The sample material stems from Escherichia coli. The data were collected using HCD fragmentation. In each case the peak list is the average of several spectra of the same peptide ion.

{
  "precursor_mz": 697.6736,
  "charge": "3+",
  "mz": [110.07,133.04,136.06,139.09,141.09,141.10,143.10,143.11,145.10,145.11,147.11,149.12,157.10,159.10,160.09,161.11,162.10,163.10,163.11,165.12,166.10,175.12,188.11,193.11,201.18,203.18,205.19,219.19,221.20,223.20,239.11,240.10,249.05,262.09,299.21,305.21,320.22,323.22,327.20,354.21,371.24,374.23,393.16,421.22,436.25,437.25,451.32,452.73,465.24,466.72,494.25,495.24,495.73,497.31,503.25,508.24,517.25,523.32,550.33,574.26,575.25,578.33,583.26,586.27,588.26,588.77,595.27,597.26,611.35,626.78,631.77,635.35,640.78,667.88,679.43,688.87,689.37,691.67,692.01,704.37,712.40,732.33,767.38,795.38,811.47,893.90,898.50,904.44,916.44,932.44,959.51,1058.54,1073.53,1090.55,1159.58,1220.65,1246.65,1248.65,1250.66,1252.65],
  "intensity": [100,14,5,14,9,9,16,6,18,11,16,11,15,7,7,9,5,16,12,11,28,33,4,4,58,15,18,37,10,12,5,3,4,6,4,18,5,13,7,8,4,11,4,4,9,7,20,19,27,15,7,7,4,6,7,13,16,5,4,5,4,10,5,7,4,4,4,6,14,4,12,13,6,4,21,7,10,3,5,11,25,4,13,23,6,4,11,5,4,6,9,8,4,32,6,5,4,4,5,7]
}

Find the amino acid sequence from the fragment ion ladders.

Taking the precursor at m/z 697.6736 with its charge of 3+, we get a neutral mass of 2089.999 Da.

y ions read from the C-terminal end; the starting point is water plus a proton (19.018):
y1 451.32: +432.30 = K(+304.21)
y? 611.35: +160.03 = a gap, perhaps C + G
y? 712.40: +101.05 = T
y? 811.47: +99.07 = V
y? 898.50: +87.03 = S
y? 1058.54: +160.04 = a gap, perhaps C + G
y? 1159.58: +101.04 = T
Step from the final y ion to the whole peptide (MH+): 931.43 = a gap of unknown composition

We read the b series from the N-terminus, starting from a proton (1.007):
b? 465.24: +464.23 = a gap, perhaps C + G, after taking off the terminal +304.21
b? 578.33: +113.09 = L/I
b? 635.35: +57.02 = G
b? 795.38: +160.03 = a gap, perhaps C + G
b? 932.44: +137.06 = H

Partial sequence: (464.23 Da)LG(160.03 Da)HT(160.04 Da)SVT(160.03 Da)K[iTRAQ8plex]. L = Leu or Ile.

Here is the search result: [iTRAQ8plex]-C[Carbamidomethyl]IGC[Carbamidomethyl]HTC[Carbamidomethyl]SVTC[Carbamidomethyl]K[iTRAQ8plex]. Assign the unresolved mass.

464.23 Da is [iTRAQ8plex]-C[Carbamidomethyl], whose residues add up to 464.236.
160.03 Da is C[Carbamidomethyl], whose residues add up to 160.031.
160.04 Da is C[Carbamidomethyl], whose residues add up to 160.031.
160.03 Da is C[Carbamidomethyl], whose residues add up to 160.031.
Peptide mass: 2089.999 Da (calculated).

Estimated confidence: 0.99
Fragment annotation:
y1 451.32
y2 611.35
y3 712.40
y4 811.47
y5 898.50
y6 1058.54
y7 1159.58
b1 465.24
b2 578.33
b3 635.35
b4 795.38
b5 932.44
b5++ 466.72
b6++ 517.25
b7++ 597.26
b8++ 640.78
b6-H2O++ 508.24
b7-H2O++ 588.26
b8-H2O++ 631.77
a1 437.25
a2 550.33
a4 767.38
a5 904.44
precursor-H2O+++ 691.67
precursor-NH3+++ 692.01
imm. H 110.07
imm. C(cam) 133.04
cleaved tag 305.21